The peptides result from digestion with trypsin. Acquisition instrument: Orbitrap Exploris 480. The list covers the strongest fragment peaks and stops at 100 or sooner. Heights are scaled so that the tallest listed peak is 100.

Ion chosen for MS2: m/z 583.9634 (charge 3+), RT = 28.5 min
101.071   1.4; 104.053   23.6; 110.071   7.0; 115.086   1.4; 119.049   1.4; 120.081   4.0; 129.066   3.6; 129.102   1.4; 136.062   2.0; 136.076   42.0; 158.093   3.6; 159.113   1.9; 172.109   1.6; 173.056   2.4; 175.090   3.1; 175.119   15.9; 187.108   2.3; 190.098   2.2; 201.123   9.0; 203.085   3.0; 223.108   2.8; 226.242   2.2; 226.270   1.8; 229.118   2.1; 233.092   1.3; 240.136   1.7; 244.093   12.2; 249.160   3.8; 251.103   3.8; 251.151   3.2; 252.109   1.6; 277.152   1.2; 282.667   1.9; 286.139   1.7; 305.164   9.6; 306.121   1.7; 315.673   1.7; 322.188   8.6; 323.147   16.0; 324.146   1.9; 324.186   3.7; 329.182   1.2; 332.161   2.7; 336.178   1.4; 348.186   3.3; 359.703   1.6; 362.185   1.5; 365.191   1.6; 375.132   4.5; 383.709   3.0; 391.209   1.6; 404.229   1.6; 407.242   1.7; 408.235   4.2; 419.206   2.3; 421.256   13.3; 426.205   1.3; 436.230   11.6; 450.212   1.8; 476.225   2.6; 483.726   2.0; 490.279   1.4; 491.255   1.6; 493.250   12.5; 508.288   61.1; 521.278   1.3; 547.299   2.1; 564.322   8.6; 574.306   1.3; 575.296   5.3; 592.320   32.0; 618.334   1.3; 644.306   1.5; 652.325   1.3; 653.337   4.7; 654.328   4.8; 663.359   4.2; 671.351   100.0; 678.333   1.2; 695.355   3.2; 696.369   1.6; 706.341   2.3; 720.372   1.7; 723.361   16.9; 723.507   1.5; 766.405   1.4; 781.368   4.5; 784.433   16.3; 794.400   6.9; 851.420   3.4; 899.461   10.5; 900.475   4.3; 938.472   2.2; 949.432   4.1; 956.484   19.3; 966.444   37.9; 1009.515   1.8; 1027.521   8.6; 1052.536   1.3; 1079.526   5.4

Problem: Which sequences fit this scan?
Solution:
* ANHLGVMAGDIYSVFR (confidence 0.99)

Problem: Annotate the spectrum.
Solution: 175.12 (y1) | 322.19 (y2) | 421.26 (y3) | 508.29 (y4) | 671.35 (y5) | 336.18 (y5(2+)) | 784.43 (y6) | 899.46 (y7) | 956.48 (y8) | 1027.52 (y9) | 323.15 (b3) | 436.23 (b4) | 493.25 (b5) | 592.32 (b6) | 723.36 (b7) | 362.19 (b7(2+)) | 794.40 (b8) | 851.42 (b9) | 966.44 (b10) | 483.73 (b10(2+)) | 1079.53 (b11) | 305.16 (y2-17) | 404.23 (y3-17) | 490.28 (y4-18) | 653.34 (y5-18) | 654.33 (y5-17) | 938.47 (y8-18) | 1009.52 (y9-18) | 306.12 (b3-17) | 419.21 (b4-17) | 476.23 (b5-17) | 574.31 (b6-18) | 575.30 (b6-17) | 706.34 (b7-17) | 158.09 (a2) | 408.24 (a4) | 564.32 (a6) | 766.41 (a8) | 101.07 (AG-28 internal) | 129.07 (AG internal) | 159.11 (SV-28 internal) | 173.06 (GD internal) | 175.09 (MA-28 internal) | 187.11 (SV internal) | 201.12 (DI-28 internal) | 203.09 (MA internal) | 223.11 (YS-28 internal) | 229.12 (DI internal) | 233.09 (YS-18 internal) | 244.09 (AGD internal) | 249.16 (IY-28 internal) | 251.10 (YS internal) | 251.15 (HL internal) | 252.11 (NH internal) | 277.15 (IY internal) | 286.14 (GDI internal) | 365.19 (NHL internal) | 375.13 (MAGD internal) | 407.24 (HLGV internal) | 104.05 (immonium M) | 110.07 (immonium H) | 120.08 (immonium F) | 136.08 (immonium Y)

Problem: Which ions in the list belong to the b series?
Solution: b3, b4, b5, b6, b7, b8, b9, b10 and b11.

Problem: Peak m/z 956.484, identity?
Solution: The annotation at m/z 956.484 is y8, which stands for the last 8 residues (GDIYSVFR), charge 1+.

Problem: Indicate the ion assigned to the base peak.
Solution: m/z 671.351 corresponds to y5, i.e. the last 5 residues (YSVFR), charge 1+.